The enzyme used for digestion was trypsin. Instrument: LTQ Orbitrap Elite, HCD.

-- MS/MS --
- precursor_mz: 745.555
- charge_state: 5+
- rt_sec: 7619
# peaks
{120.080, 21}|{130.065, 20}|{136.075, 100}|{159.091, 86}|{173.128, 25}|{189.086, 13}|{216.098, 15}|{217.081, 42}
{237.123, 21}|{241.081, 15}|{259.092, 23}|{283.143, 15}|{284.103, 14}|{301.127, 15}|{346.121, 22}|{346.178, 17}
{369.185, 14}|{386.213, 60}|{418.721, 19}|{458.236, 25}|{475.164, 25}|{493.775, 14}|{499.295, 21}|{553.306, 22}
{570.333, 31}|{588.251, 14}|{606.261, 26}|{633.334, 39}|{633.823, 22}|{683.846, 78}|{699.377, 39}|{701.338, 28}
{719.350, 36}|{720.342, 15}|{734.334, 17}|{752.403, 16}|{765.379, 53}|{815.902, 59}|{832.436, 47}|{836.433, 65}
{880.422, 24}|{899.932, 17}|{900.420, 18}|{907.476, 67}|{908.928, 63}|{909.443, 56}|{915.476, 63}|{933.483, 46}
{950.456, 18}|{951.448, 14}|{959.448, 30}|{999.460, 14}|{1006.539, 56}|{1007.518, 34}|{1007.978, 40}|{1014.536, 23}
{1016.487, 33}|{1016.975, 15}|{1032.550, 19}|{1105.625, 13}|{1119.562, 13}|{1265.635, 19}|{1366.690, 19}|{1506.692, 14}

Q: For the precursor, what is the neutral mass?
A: Mass (neutral) 3722.739 Da, computed as (m/z − 1.00728) × 5.

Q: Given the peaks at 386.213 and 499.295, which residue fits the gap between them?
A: For a gap of 113.082, the match is leucine or isoleucine (L/I), with residue mass 113.084.

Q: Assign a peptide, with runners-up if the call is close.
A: {"YFAHSILTVSEEEWNTGETYTC[Carbamidomethyl]VVAHEALPNR": "99%"}

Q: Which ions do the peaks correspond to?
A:
  120.08 immonium F
  136.08 immonium Y
  159.09 immonium W
  189.09 internal-SE-CO
  216.10 internal-NT
  217.08 internal-SE
  241.08 internal-EE-H2O
  259.09 internal-EE
  283.14 a2
  301.13 internal-WN
  346.12 internal-SEE
  369.19 y3-NH3
  386.21 y3
  418.72 y7^2+
  458.24 b8-H2O^2+
  475.16 internal-SEEE
  499.30 y4
  553.31 y10^2+
  570.33 y5
  588.25 b5-H2O
  606.26 b5
  683.85 y12^2+
  699.38 y6
  701.34 b6-H2O
  719.35 b6
  765.38 y13^2+
  815.90 y14^2+
  832.44 b7
  836.43 y7
  880.42 y15^2+
  899.93 y16-H2O^2+
  900.42 y16-NH3^2+
  907.48 y8
  908.93 y16^2+
  915.48 b8-H2O
  933.48 b8
  950.46 y17-H2O^2+
  959.45 y17^2+
  1006.54 y9
  1007.98 y18-NH3^2+
  1014.54 b9-H2O
  1016.49 y18^2+
  1032.55 b9
  1105.63 y10
  1119.56 b10
  1265.64 y11
  1366.69 y12
  1506.69 b13

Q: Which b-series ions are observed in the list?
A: b5, b6, b7, b8, b9, b10 and b13.

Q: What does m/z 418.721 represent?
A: The identity of the m/z 418.721 peak is y7^2+: the last 7 residues (HEALPNR), charge 2+.